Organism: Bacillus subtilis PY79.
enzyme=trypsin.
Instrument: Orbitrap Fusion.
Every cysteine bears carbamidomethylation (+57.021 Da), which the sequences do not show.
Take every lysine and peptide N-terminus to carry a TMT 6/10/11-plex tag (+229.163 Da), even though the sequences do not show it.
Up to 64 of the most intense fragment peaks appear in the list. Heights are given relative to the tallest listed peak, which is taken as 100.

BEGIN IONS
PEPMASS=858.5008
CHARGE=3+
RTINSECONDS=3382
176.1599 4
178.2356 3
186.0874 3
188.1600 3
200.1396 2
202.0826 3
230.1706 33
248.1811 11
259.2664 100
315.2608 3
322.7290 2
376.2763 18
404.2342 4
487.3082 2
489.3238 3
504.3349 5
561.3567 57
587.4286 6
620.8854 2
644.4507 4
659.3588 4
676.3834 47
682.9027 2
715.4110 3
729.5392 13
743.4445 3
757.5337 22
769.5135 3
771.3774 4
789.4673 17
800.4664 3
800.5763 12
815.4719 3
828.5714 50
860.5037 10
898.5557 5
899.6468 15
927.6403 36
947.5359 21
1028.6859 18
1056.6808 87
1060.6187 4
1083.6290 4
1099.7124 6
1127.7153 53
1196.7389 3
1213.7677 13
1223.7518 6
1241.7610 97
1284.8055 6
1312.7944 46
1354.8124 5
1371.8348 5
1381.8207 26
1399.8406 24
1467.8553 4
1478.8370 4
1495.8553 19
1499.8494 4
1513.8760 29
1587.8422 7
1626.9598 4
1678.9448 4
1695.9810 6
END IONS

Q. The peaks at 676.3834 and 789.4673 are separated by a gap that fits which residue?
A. The two peaks differ by 113.0839; this matches leucine or isoleucine (L/I), residue mass 113.0841.

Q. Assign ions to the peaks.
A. int(AN) at 186.0874; int(SN) at 202.0826; tag ion at 230.1706; b2(2+) at 322.7290; y1 at 376.2763; y2-NH3 at 487.3082; y2 at 504.3349; y3 at 561.3567; b1 at 587.4286; b2 at 644.4507; y4-NH3 at 659.3588; y4 at 676.3834; a3 at 729.5392; b3 at 757.5337; y5 at 789.4673; a4 at 800.5763; b4 at 828.5714; y6 at 860.5037; a5 at 899.6468; b5 at 927.6403; y7 at 947.5359; a6 at 1028.6859; b6 at 1056.6808; y8 at 1060.6187; b7 at 1127.7153; a8 at 1213.7677; b8-H2O at 1223.7518; b8 at 1241.7610; a9 at 1284.8055; b9 at 1312.7944; a10 at 1371.8348; b10-H2O at 1381.8207; b10 at 1399.8406; b11-H2O at 1495.8553; b11 at 1513.8760; b12 at 1626.9598; b13-H2O at 1695.9810

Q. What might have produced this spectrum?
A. KGLAVEANASNISALN[Deamidated]GQK (0.99)

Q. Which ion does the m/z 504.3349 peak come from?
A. For m/z 504.3349, the assignment is y2: the last 2 residues (QK), charge 1+.

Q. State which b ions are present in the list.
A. b1, b2, b3, b4, b5, b6, b7, b8, b9, b10, b11 and b12.

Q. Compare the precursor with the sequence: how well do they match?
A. The m/z calculates to 858.5004, so the error is +0.5 ppm.

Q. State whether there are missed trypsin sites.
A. The sequence shows 1: after K1.